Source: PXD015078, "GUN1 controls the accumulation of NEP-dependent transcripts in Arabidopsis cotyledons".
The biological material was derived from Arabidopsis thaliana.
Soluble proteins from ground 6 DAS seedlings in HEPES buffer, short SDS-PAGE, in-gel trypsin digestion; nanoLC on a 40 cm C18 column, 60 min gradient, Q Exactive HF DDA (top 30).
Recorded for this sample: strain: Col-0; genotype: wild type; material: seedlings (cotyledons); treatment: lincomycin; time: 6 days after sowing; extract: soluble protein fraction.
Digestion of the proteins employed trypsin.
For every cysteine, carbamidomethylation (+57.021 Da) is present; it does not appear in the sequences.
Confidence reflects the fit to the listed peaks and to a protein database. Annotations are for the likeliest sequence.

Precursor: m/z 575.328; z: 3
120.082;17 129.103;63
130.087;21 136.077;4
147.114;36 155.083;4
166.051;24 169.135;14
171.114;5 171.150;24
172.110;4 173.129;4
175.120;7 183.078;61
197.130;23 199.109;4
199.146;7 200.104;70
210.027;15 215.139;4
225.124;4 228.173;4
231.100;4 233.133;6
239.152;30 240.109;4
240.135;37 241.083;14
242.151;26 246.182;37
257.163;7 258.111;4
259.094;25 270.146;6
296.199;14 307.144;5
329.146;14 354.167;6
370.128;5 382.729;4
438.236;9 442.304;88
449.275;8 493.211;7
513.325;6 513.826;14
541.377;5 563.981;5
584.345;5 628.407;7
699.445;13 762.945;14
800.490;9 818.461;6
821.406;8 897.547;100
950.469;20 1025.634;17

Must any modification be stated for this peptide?
No.

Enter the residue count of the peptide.
It contains 16 residues.

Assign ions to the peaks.
129.103 → y1-H2O
130.087 → y1-NH3
147.114 → y1
169.135 → internal-VP-CO
171.114 → internal-PT-CO
171.150 → internal-VV-CO
172.110 → a2
173.129 → y3^2
183.078 → b2-NH3
197.130 → internal-VP
199.109 → internal-PT
199.146 → internal-VV
200.104 → b2
228.173 → y2-H2O
231.100 → internal-EE-CO
241.083 → internal-EE-H2O
242.151 → internal-IQ
246.182 → y2
257.163 → internal-QK
258.111 → internal-QE
259.094 → internal-EE
270.146 → internal-PTA
296.199 → internal-VPV
329.146 → b3
442.304 → y4
449.275 → y9^2
513.325 → y10^2
541.377 → y5
628.407 → y6
699.445 → y7
762.945 → y14^2
800.490 → y8
818.461 → y15-NH3^2
897.547 → y9
1025.634 → y10

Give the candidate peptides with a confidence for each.
AQEEIQKPTASVPVVK
Confidence in the match: 0.99